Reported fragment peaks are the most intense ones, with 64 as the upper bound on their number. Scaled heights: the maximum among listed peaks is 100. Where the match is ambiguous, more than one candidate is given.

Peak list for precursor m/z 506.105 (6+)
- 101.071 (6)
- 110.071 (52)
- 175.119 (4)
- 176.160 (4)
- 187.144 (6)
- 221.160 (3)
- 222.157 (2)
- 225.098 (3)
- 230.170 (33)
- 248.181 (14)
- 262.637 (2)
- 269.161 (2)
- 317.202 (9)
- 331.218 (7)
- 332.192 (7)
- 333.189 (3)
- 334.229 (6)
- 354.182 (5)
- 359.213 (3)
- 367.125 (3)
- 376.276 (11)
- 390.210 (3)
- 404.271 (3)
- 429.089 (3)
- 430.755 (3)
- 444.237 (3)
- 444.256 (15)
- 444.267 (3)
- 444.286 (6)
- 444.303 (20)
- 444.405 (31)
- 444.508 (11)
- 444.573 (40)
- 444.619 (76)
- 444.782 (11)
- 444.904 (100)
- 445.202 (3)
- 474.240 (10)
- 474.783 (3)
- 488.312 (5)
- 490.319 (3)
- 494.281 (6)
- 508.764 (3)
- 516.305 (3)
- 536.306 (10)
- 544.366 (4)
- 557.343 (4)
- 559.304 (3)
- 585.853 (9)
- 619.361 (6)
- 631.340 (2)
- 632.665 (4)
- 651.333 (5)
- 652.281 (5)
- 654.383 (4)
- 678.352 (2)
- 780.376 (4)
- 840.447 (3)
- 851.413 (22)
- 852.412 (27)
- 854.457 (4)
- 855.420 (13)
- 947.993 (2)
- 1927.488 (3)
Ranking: {"[TMT6plex]-SQNQVTIHSQDQEHGHK[TMT6plex]ENK[TMT6plex]": "99%"}
Mods: a TMT 6/10/11-plex tag on the N-terminus, a TMT 6/10/11-plex tag on K17 and a TMT 6/10/11-plex tag on K20
Molecular formula: C119[13C]12H210N37[15N]3O42
Share of listed intensity explained: 21%
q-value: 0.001
Protein: Semenogelin-2 (SEMG2, Q02383)
Protein's organism: Homo sapiens
Fragment annotation: [(376.276, "y1"), (490.319, "y2"), (619.361, "y3"), (557.343, "y5^2+"), (585.853, "y6^2+"), (654.383, "y7^2+"), (840.447, "y10^2+"), (947.993, "y12^2+"), (317.202, "b1"), (559.304, "b3"), (101.071, "imm. Q"), (110.071, "imm. H"), (230.170, "whole tag")]

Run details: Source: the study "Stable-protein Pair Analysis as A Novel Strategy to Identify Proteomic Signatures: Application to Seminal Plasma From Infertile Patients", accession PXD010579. Derived from Homo sapiens. Sample details: material: seminal plasma. Proteins were subjected to digestion with trypsin. Acquired on LTQ Orbitrap Velos with HCD.